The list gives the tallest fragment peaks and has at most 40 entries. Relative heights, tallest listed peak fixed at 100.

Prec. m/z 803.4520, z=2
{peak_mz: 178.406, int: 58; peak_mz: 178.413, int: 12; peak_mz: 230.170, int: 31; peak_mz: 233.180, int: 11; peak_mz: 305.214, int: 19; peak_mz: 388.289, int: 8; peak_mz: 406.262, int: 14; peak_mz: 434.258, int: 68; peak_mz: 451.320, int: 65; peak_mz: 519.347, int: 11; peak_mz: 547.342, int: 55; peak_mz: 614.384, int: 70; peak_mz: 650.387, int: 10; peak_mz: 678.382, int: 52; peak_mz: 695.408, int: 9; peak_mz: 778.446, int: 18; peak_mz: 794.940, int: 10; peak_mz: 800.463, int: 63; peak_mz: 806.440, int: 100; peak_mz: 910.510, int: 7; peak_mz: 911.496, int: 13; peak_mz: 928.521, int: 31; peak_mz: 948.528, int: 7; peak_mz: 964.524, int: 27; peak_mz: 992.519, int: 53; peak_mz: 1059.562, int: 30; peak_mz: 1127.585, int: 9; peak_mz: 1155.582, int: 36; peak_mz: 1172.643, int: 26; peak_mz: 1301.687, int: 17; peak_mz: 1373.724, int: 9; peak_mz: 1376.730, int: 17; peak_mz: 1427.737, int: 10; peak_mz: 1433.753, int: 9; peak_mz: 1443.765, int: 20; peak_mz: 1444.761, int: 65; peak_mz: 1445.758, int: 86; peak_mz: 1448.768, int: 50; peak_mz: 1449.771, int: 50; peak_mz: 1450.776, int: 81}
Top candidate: (+304.21)-ELMQWYK(+304.21)
Estimated probability: 0.99
Mods: a TMTpro tag on the N-terminus and a TMTpro tag on K7
Calculated mass: 1604.8882 Da
Precursor mass error: +0.8 ppm
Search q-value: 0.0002
Protein's organism: Homo sapiens
Precursor neutral mass: 1604.889 Da
Marked peaks: 451.320 [y(1)], 614.384 [y(2)], 800.463 [y(3)], 928.521 [y(4)], 1059.562 [y(5)], 1172.643 [y(6)], 434.258 [b(1)], 547.342 [b(2)], 678.382 [b(3)], 806.440 [b(4)], 992.519 [b(5)], 1155.582 [b(6)], 910.510 [y(4)-H2O], 911.496 [y(4)-NH3], 406.262 [a(1)], 519.347 [a(2)], 650.387 [a(3)], 778.446 [a(4)], 964.524 [a(5)], 1127.585 [a(6)], 794.940 [precursor-NH3(2+)], 305.214 [cleaved tag]

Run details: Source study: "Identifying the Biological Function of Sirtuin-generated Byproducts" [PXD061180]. Sample origin: Homo sapiens. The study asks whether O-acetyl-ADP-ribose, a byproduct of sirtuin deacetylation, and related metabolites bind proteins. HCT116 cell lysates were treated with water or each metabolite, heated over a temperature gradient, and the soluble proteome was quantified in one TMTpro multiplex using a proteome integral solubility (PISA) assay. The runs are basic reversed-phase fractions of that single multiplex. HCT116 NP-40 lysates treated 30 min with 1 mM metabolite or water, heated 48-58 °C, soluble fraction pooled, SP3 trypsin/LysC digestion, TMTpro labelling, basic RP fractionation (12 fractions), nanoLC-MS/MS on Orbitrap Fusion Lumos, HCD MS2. Conditions of this sample: strain: HCT116; material: cell lysate; extract: soluble fraction after 48-58 °C heat gradient; multiplexed treatments: water control, O-acetyl-ADP-ribose, ADP-ribose, nicotinamide, NAD, AMP (1 mM each). Proteolysis: trypsin. Instrument: Orbitrap Fusion Lumos (fragmentation by HCD).